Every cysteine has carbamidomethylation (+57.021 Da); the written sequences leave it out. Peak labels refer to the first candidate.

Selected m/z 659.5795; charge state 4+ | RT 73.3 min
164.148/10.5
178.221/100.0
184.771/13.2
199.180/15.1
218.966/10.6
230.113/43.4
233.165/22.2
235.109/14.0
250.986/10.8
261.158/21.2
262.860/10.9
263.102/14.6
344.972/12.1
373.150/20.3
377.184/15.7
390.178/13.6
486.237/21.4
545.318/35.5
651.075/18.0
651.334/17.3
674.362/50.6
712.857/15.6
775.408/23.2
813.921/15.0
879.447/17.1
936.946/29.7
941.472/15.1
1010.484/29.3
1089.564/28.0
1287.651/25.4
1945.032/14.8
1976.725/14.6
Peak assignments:
y3 +K[GG]QR	545.318
y4 +E	674.362
y5 +T	775.408
y10	1287.651
y11^2 +H	712.857
y13^2 +TT	813.921
y14^2 +M	879.447
y15^2 +D	936.946
y16^2 +F	1010.484
b3 +QNF	390.178
b3-NH3	373.150
b4-NH3	486.237
internal-FL-CO	233.165
internal-FD-CO	235.109
internal-FL	261.158
internal-FD	263.102
Match: QNFLLFDMTTHPVTNTTEK[GG]QR
Confidence: secure
Close rivals: none found
Theoretical neutral mass: 2634.2860 Da
Share of listed intensity explained: 51%
Bond coverage: 10 of 20
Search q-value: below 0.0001
Protein match: Golgi phosphoprotein 3-like (GOLPH3L, Q9H4A5)
Protein positions: 178-198
Order taken from the database: Q1-F3, P12-T16, K19-R21

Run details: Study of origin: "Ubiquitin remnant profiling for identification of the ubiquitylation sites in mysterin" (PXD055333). The specimen is from Homo sapiens. Sample details: strain: HEK293T; material: cells; genotype: mysterin wild type overexpression; extract: K-ε-GG ubiquitin remnant peptide enrichment. Peptides were generated by digestion with trypsin. MS/MS on Orbitrap Fusion Lumos, fragmentation by HCD.